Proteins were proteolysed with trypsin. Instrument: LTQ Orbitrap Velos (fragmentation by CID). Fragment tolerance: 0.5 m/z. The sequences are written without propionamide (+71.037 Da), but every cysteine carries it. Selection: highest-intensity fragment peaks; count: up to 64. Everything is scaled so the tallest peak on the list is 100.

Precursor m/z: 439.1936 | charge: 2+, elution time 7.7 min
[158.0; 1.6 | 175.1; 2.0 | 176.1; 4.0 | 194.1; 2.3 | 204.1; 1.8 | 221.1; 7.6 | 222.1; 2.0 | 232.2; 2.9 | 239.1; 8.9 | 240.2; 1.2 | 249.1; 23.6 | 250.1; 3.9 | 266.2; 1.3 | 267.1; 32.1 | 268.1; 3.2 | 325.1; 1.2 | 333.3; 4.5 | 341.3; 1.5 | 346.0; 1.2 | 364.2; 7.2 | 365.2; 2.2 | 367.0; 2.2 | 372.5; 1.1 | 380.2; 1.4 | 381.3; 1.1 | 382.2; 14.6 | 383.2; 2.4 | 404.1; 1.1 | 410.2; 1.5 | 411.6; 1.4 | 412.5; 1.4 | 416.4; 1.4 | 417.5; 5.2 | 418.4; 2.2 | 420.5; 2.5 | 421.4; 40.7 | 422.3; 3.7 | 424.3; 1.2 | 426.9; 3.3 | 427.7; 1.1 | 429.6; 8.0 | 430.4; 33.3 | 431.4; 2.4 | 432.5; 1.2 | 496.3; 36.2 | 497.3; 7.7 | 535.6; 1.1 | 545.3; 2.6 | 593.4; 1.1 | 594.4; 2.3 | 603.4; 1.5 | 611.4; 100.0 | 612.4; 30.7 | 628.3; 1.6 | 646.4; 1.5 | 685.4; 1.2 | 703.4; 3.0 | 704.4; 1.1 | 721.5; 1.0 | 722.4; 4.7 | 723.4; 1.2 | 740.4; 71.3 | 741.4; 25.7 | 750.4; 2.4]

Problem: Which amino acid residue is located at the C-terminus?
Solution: Arginine, written R.

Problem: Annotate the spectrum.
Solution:
y1 175.1
y2 232.2
a2 239.1
b2-H2O 249.1
b2 267.1
y3 333.3
b3-H2O 364.2
b3 382.2
b3 isotope 383.2
prec-H2O++ 430.4
y4 496.3
y4 isotope 497.3
b4 545.3
y5 611.4
y5 isotope 612.4
b6 703.4
b6 isotope 704.4
y6-H2O 722.4
y6-H2O isotope 723.4
y6 740.4
y6 isotope 741.4

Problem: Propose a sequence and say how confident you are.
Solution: HEDYTGR, 0.99

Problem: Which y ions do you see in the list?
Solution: y1, y2, y3, y4, y5 and y6.